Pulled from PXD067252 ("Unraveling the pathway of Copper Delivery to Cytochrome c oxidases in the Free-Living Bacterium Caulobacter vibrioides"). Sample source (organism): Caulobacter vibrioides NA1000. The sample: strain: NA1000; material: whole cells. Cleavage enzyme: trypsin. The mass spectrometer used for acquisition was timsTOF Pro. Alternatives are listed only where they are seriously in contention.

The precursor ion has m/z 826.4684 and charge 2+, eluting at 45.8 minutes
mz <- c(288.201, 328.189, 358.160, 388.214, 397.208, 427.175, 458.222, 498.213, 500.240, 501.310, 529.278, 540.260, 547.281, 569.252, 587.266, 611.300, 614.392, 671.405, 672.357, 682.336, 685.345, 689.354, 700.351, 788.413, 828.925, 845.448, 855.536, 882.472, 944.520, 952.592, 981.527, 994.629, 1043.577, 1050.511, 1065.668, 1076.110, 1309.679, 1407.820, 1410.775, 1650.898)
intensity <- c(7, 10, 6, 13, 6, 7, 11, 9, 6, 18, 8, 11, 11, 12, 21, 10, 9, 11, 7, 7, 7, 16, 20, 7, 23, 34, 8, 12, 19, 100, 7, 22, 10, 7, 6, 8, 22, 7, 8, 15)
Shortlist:
#1 AASIDELPQLLNVLR | 99%
Molecular formula: C73H126N20O23
Calculated mass: 1650.9305 Da
Share of listed intensity explained: 42%
Bonds covered: 7 of 14
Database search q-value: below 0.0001
Source protein: UDP-glucose:undecaprenyl-phosphate glucose-1-phosphate transferase (pssY, Q9ABR0)
Species: Caulobacter vibrioides
Neutral mass: 1650.922 Da
Matched peaks:
952.592 → y8
587.266 → b6
700.351 → b7
501.310 → y4
569.252 → b6-H2O
458.222 → b5
614.392 → y5
855.536 → y7
288.201 → y2
682.336 → b7-H2O
672.357 → a7
1065.668 → y9
358.160 → internal IDE